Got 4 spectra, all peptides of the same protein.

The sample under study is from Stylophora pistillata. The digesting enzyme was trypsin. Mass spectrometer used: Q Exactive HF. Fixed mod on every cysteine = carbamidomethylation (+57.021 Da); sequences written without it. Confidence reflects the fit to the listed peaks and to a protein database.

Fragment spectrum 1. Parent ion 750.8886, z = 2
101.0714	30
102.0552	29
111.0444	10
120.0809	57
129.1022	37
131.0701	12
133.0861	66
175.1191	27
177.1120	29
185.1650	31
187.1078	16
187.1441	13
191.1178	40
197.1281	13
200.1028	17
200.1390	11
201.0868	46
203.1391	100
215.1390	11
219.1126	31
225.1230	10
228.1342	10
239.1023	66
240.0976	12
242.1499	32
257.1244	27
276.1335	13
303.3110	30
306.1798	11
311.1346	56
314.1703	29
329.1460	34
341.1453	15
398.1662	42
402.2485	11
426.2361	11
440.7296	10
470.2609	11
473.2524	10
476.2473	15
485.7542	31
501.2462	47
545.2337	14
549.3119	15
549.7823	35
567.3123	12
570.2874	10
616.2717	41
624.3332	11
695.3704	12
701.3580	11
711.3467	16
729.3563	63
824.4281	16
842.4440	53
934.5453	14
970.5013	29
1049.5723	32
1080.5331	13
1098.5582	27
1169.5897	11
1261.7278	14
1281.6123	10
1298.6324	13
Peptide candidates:
1. AFGPGADILQQAELA 0.99
Annotated peaks:
| m/z | ion |
|---|---|
| 203.14 | y2 |
| 219.11 | b2 |
| 276.13 | b3 |
| 501.25 | b6 |
| 616.27 | b7 |
| 729.36 | b8 |
| 842.44 | b9 |
| 970.50 | b10 |
| 1098.56 | b11 |
| 1169.59 | b12 |
| 1298.63 | b13 |
| 314.17 | y3-H2O |
| 711.35 | b8-H2O |
| 824.43 | b9-H2O |
| 1281.61 | b13-NH3 |
| 191.12 | a2 |
| 473.25 | a6 |
| 701.36 | a8 |
| 311.13 | QAE-H2O internal |
| 329.15 | QAE internal |
| 341.15 | PGAD internal |
| 470.26 | DILQ internal |
| 567.31 | PGADIL internal |
| 101.07 | imm Q |
| 102.06 | imm E |
| 120.08 | imm F |

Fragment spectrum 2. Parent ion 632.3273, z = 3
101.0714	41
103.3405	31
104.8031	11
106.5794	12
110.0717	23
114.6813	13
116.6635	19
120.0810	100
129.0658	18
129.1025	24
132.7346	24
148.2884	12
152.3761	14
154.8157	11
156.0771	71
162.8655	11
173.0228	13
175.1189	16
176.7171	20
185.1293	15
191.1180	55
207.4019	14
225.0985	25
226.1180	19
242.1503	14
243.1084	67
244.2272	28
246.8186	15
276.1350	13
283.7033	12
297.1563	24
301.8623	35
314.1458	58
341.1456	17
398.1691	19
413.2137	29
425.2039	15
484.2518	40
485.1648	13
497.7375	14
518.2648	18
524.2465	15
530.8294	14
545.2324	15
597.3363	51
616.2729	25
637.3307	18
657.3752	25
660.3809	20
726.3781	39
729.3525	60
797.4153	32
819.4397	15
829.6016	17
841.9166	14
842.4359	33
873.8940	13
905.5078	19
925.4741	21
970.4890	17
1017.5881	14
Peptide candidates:
1. AFGPGADILQQAELAVASH 0.99
Annotated peaks:
| m/z | ion |
|---|---|
| 156.08 | y1 |
| 243.11 | y2 |
| 314.15 | y3 |
| 413.21 | y4 |
| 484.25 | y5 |
| 597.34 | y6 |
| 726.38 | y7 |
| 797.42 | y8 |
| 925.47 | y9 |
| 276.14 | b3 |
| 616.27 | b7 |
| 729.35 | b8 |
| 842.44 | b9 |
| 225.10 | y2-H2O |
| 518.26 | y10-H2O^2 |
| 191.12 | a2 |
| 129.07 | GA internal |
| 185.13 | LA internal |
| 226.12 | PGA internal |
| 242.15 | LQ internal |
| 341.15 | PGAD internal |
| 101.07 | imm Q |
| 110.07 | imm H |
| 120.08 | imm F |

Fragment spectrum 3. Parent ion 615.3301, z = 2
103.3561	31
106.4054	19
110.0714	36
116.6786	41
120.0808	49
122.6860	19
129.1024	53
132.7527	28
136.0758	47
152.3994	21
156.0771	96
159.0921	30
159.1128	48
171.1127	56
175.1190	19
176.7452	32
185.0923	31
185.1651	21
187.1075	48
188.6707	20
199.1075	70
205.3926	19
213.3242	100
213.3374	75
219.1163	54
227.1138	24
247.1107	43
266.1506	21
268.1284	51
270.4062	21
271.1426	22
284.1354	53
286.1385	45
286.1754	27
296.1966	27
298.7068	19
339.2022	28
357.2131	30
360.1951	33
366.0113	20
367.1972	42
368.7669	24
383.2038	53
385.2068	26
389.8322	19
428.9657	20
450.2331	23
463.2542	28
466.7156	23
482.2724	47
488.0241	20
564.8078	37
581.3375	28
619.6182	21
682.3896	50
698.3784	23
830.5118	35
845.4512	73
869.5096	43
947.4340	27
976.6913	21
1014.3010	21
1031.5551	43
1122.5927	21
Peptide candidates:
1. TPSVYTVVVGAH 0.99
Annotated peaks:
| m/z | ion |
|---|---|
| 156.08 | y1 |
| 227.11 | y2 |
| 284.14 | y3 |
| 383.20 | y4 |
| 482.27 | y5 |
| 581.34 | y6 |
| 682.39 | y7 |
| 845.45 | y8 |
| 1031.56 | y10 |
| 564.81 | y11^2 |
| 199.11 | b2 |
| 286.14 | b3 |
| 385.21 | b4 |
| 268.13 | b3-H2O |
| 367.20 | b4-H2O |
| 171.11 | a2 |
| 357.21 | a4 |
| 463.25 | VYTV internal |
| 110.07 | imm H |
| 136.08 | imm Y |

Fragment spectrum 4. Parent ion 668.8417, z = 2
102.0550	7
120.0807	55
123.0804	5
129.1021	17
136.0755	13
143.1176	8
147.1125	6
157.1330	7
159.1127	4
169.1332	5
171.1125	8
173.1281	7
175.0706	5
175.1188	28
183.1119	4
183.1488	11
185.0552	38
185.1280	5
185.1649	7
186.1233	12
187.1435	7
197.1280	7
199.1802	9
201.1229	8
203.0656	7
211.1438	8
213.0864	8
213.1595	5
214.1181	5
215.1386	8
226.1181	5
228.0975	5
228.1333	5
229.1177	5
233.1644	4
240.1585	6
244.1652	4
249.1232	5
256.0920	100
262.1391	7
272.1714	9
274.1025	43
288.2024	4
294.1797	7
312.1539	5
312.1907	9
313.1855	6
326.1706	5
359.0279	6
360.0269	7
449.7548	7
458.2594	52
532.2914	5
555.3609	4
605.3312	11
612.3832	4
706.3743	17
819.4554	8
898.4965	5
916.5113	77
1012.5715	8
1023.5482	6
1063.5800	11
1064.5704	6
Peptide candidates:
1. N(deam)SAFPLTFPVDK 0.99
Annotated peaks:
| m/z | ion |
|---|---|
| 147.11 | y1 |
| 262.14 | y2 |
| 458.26 | y4 |
| 605.33 | y5 |
| 706.37 | y6 |
| 819.46 | y7 |
| 916.51 | y8 |
| 1063.58 | y9 |
| 532.29 | y9^2 |
| 203.07 | b2 |
| 274.10 | b3 |
| 129.10 | y1-H2O |
| 898.50 | y8-H2O |
| 449.75 | y8-H2O^2 |
| 185.06 | b2-H2O |
| 256.09 | b3-H2O |
| 175.07 | a2 |
| 169.13 | PV-CO internal |
| 183.15 | PL-CO internal |
| 187.14 | LT-CO internal |
| 197.13 | PV internal |
| 211.14 | PL internal |
| 215.14 | LT internal |
| 249.12 | TF internal |
| 294.18 | PLT-H2O internal |
| 312.15 | PVD internal |
| 312.19 | PLT internal |
| 120.08 | imm F |

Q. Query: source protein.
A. Transmembrane protease serine 9 (TMPRSS9, A0A2B4SA38).

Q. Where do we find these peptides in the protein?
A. TPSVYTVVVGAH (406-417), NSAFPLTFPVDK (517-528), AFGPGADILQQAELA (729-743), AFGPGADILQQAELAVASH (729-747).

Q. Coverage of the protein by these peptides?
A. 43 of 789 residues; coverage 5%.